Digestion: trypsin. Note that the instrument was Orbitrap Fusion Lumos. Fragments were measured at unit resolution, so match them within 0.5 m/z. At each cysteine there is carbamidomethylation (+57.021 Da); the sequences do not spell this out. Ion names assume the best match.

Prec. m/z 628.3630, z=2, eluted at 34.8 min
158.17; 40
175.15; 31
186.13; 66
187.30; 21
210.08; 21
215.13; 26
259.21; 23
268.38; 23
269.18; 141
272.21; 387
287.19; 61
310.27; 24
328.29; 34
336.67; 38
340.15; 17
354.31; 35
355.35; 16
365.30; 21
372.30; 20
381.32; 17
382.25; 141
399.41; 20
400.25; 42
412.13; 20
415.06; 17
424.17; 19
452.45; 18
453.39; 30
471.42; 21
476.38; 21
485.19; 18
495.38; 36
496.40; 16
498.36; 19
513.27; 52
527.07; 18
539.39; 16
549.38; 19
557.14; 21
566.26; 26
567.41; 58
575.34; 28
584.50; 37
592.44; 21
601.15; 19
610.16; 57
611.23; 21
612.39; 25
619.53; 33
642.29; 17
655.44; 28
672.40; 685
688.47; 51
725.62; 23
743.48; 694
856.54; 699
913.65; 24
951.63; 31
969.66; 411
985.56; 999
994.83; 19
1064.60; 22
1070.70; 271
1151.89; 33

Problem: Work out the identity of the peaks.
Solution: {"y1": 175.15, "b2": 186.13, "a3": 259.21, "b3-18": 269.18, "b3": 287.19, "y3-17": 328.29, "b4-18": 382.25, "b4": 400.25, "b5-18": 495.38, "b5": 513.27, "b6-17": 567.41, "y5": 575.34, "b6": 584.50, "precursor-18(2+)": 619.53, "y6-17": 655.44, "y6": 672.40, "y7": 743.48, "y8": 856.54, "y9-18": 951.63, "y9": 969.66, "b11-17": 1064.60, "y10": 1070.70}

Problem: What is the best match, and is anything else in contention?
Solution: NATLLAPMVVAR
Confidence in the match: firm

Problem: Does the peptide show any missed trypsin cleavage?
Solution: None present.

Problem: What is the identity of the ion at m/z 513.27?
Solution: What appears at m/z 513.27 is b5, namely the first 5 residues (NATLL), charge 1+.

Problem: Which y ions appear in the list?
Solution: y1, y5, y6, y7, y8, y9 and y10.

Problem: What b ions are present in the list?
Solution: b2, b3, b4, b5 and b6.